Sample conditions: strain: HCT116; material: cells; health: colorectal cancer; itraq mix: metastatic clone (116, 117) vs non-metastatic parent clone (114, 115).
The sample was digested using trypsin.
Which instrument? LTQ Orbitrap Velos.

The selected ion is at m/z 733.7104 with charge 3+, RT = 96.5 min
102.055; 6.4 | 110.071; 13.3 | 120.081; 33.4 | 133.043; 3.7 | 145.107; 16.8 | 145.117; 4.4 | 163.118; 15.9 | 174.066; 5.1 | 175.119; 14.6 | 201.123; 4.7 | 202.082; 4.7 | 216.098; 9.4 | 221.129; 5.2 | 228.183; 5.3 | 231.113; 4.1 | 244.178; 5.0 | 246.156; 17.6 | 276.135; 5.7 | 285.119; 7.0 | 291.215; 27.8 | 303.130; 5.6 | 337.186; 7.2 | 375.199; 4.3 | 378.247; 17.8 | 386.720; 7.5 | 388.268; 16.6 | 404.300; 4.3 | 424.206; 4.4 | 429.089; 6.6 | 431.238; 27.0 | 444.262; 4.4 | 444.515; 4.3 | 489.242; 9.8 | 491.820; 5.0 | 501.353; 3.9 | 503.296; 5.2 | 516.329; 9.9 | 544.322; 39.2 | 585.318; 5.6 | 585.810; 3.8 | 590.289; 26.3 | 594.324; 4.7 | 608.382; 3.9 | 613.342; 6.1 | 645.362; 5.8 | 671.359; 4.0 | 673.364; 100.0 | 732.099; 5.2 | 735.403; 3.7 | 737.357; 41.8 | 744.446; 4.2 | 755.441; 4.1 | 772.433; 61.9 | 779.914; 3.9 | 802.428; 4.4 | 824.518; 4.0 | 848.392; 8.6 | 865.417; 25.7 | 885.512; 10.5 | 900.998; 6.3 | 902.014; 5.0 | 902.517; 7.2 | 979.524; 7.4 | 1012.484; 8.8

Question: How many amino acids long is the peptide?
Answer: Its length is 18 residues.

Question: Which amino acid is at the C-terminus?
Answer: The residue is arginine (R).

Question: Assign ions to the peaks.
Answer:
m/z 175.12: y1+
m/z 246.16: y2+
m/z 375.20: y3+
m/z 489.24: y4+
m/z 590.29: y5+
m/z 737.36: y6+
m/z 865.42: y7+
m/z 1012.48: y8+
m/z 431.24: b3+
m/z 544.32: b4+
m/z 673.36: b5+
m/z 772.43: b6+
m/z 885.51: b7+
m/z 848.39: y7-NH3+
m/z 424.21: y7-H2O++
m/z 516.33: a4+
m/z 201.12: internal LS
m/z 202.08: internal SN
m/z 216.10: internal TN
m/z 276.14: internal FQ
m/z 285.12: internal SNT-H2O
m/z 303.13: internal SNT
m/z 102.06: Imm-E
m/z 120.08: Imm-F

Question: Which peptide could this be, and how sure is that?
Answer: (+144.10)-ATNIEVLSNTFQFTNEAR
Match confidence: 99%
Other candidates: none

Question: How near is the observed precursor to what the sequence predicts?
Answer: The mass error is +0.2 ppm, as the calculated m/z is 733.7103.

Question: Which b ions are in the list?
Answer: b3, b4, b5, b6 and b7.